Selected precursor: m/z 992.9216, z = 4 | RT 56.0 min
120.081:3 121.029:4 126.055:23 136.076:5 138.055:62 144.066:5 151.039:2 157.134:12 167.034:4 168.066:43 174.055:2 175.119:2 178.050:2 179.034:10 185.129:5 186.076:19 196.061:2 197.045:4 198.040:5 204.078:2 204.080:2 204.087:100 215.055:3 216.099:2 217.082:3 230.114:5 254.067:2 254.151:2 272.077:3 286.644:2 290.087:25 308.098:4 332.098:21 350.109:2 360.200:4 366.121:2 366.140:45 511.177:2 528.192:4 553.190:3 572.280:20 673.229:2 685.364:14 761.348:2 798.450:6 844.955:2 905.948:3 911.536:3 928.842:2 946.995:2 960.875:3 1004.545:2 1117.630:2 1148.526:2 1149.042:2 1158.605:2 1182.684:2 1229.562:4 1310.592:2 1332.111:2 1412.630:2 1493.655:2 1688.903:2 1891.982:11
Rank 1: YTGN[Glycan:HexNAc5Hex4NeuGc2]ASALLILPDQGR at M+2 (90%)
Modifications: an N-glycan of composition HexNAc5Hex4NeuGc2 on N4 | Theoretical neutral mass: 3965.6782 Da | Matched intensity: 74% | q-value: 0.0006 | Protein: Serine protease inhibitor A3K (Serpina3k, P07759)
Marked peaks: 204.087 HexNAc | 138.055 HexNAc fragment | 366.140 HexHexNAc | 168.066 HexNAc-2H2O | 290.087 NeuGc-H2O | 572.280 y5 | 186.076 HexNAc-H2O | 685.364 y6 | 157.134 internal AL-CO | 1891.982 Y1 | 798.450 y7 | 185.129 internal AL | 144.066 HexNAc fragment | 230.114 internal ASA | 136.076 Imm-Y | 528.192 Hex2HexNAc | 308.098 NeuGc | 360.200 y3 | 911.536 y8 | 844.955 Y0^2 | 1182.684 y11 | 1688.903 Y0 | 1004.545 b10 | 761.348 b8-NH3 | 286.644 y5^2 | 1117.630 b11 | 175.119 y1

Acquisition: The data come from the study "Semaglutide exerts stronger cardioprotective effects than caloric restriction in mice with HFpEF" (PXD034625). Sample source (organism): Mus musculus. Proteins from plasma digested with trypsin, peptides fractionated offline (Dionex Ultimate 3000), separated by Easy-nLC 1200 and measured on Orbitrap Exploris 480 or Q Exactive HF; DDA library runs, DIA for samples. Sample details: material: blood plasma. Cleaved with trypsin. Precursors were fragmented using HCD.